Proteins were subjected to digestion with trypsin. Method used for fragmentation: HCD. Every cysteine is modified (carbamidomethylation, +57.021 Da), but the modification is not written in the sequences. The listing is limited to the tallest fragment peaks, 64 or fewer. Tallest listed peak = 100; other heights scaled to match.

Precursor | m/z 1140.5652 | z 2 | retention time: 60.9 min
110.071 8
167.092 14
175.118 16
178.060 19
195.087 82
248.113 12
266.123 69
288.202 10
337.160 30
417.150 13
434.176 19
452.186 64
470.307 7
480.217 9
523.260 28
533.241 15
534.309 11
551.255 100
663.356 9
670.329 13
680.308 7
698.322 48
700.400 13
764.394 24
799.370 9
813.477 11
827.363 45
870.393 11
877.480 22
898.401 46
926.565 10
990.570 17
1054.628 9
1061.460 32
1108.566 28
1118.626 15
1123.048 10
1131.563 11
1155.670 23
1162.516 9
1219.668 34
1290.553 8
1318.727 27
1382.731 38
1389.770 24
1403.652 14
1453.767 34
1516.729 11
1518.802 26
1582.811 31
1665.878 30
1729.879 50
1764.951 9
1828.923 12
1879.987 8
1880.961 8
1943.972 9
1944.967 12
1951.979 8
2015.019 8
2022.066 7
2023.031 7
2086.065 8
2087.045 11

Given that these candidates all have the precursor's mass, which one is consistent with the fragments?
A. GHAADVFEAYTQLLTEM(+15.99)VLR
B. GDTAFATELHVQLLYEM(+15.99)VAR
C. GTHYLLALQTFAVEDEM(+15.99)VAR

A
Matched ions (b and y): 28 for A, 1 for B and 1 for C.

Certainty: confident
Assigned peaks: 175.118 y1 | 288.202 y2 | 534.309 y4 | 764.394 y6 | 877.480 y7 | 990.570 y8 | 1118.626 y9 | 1219.668 y10 | 1382.731 y11 | 1453.767 y12 | 1582.811 y13 | 1729.879 y14 | 1828.923 y15 | 1943.972 y16 | 2015.019 y17 | 2086.065 y18 | 195.087 b2 | 266.123 b3 | 337.160 b4 | 452.186 b5 | 551.255 b6 | 698.322 b7 | 827.363 b8 | 898.401 b9 | 1061.460 b10 | 1162.516 b11 | 1403.652 b13 | 1516.729 b14 | 470.307 y4-CH4SO | 700.400 y6-CH4SO | 813.477 y7-CH4SO | 926.565 y8-CH4SO | 1155.670 y10-CH4SO | 1318.727 y11-CH4SO | 1389.770 y12-CH4SO | 1518.802 y13-CH4SO | 1665.878 y14-CH4SO | 1764.951 y15-CH4SO | 248.113 b3-H2O | 434.176 b5-H2O | 533.241 b6-H2O | 680.308 b7-H2O | 167.092 a2 | 523.260 a6 | 670.329 a7 | 799.370 a8 | 1108.566 p-CH4SO^2+ | 1131.563 p-H2O^2+ | 110.071 H immonium | 1944.967 y16 M+1